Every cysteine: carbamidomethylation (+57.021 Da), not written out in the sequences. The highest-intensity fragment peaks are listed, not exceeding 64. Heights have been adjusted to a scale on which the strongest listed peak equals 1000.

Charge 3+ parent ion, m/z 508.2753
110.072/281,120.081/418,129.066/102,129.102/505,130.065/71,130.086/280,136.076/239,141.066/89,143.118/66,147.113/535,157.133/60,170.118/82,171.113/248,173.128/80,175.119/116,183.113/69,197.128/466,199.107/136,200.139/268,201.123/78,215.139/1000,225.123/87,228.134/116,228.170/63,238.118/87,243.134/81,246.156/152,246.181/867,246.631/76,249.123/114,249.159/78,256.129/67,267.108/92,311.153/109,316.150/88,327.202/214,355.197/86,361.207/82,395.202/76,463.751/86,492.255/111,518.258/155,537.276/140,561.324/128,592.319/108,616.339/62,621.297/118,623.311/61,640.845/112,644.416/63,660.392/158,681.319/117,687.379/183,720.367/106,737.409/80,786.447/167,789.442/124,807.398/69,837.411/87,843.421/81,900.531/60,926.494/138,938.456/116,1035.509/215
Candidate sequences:
#1 ELPTGVHEVSIDVK (99%)
Modified residues: none; Monoisotopic mass: 1521.8039 Da; Error: +0.1 ppm; Explained intensity: 50%; Backbone bonds with an ion: 9 of 13; Protein match: Desmocollin 1 (dsc2l, A0A8P4KHM2); Location: 619-632; Species: Dicentrarchus labrax; Measured neutral mass: 1521.804 Da; Order not fixed by the main ion series: E1-L2, T4-V6, S10-I11
Peak identities: 110.072: H immonium, 129.102: y1-H2O, 130.086: y1-NH3, 147.113: y1, 215.139: a2, 225.123: b2-H2O, 228.170: y2-H2O, 238.118: internal-PTG-H2O, 243.134: b2, 246.181: y2, 256.129: internal-PTG, 316.150: internal-EVS, 355.197: internal-PTGV, 361.207: y3, 395.202: internal-TGVH, 463.751: y8^2, 492.255: internal-PTGVH, 561.324: y5, 592.319: y11^2, 621.297: internal-PTGVHE, 640.845: y12^2, 660.392: y6, 789.442: y7, 926.494: y8

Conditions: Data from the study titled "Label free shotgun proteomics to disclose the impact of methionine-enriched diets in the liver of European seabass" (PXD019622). The specimen is from Dicentrarchus labrax. Cleaved with trypsin. Acquired on Q Exactive.